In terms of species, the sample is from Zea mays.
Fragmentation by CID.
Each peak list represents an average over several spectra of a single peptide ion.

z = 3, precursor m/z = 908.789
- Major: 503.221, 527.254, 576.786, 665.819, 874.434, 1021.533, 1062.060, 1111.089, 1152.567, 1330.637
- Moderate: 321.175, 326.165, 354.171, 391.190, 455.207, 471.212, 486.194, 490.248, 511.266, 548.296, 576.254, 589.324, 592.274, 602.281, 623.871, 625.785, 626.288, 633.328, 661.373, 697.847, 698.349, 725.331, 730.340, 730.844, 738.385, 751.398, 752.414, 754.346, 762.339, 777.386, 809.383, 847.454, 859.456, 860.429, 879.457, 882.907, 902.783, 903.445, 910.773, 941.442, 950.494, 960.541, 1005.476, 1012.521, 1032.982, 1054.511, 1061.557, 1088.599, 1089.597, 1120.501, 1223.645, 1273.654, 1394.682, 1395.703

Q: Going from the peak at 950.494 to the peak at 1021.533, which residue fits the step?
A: The gap comes to 71.039. The residue that fits is alanine (A), residue mass 71.037.

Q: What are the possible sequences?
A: LVPQGGAGAGAAAMLEPLDMPGMVVTDR
Confidence in the match: 99%

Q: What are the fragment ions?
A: 391.190 is y3+, 490.248 is y4+, 589.324 is y5+, 777.386 is y7+, 874.434 is y8+, 1005.476 is y9+, 1120.501 is y10+, 1330.637 is y12+, 665.819 is y12++, 730.340 is y13++, 751.398 is b9+, 879.457 is b11+, 950.494 is b12+, 1021.533 is b13+, 1152.567 is b14+, 1394.682 is b16+, 902.783 is p-H2O+++, 326.165 is int PLD, 455.207 is int EPLD, 730.844 is y13++ M+1, 752.414 is b9+ M+1, 1395.703 is b16+ M+1

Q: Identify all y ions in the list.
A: y3, y4, y5, y7, y8, y9, y10, y12 and y13.